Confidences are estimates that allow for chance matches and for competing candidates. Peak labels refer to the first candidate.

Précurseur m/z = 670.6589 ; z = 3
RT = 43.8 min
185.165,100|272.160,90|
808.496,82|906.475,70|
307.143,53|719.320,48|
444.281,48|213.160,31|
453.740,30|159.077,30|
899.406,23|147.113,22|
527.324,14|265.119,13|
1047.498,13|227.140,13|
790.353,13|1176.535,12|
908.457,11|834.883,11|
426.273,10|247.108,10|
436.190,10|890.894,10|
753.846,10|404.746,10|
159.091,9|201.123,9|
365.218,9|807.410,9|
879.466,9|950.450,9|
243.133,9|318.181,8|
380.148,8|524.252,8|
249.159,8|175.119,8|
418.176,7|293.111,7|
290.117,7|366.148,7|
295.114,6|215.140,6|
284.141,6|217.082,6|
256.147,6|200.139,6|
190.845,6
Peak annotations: [(147.11, "y1"), (159.09, "immonium W"), (185.17, "a2"), (213.16, "b2"), (290.12, "y2-17"), (307.14, "y2"), (380.15, "int. YTD"), (418.18, "y3-18"), (436.19, "y3"), (524.25, "y8(2+)"), (719.32, "y5"), (790.35, "y6"), (834.88, "y13(2+)"), (890.89, "y14-17(2+)"), (899.41, "y14(2+)"), (1047.50, "y8"), (1176.54, "y9")]
Putative IDs: {"VIEYTDLEKEAPWEC(cam)K": 0.99}
Modified residues: carbamidomethylation on C15; Chemical formula: C90H136N20O30S; Theoretical neutral mass: 2008.9452 Da; Backbone bonds with an ion: 9 of 15; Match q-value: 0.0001; Organism: Mus musculus; Precursor neutral mass: 2008.955 Da

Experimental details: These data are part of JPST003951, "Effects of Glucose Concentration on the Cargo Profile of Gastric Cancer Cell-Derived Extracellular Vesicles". The analysed material came from Mus musculus. Recorded for this sample: strain: GAN-KP gastric cancer cells; material: extracellular vesicles from conditioned medium. Proteins were subjected to digestion with trypsin. Instrument | Q Exactive.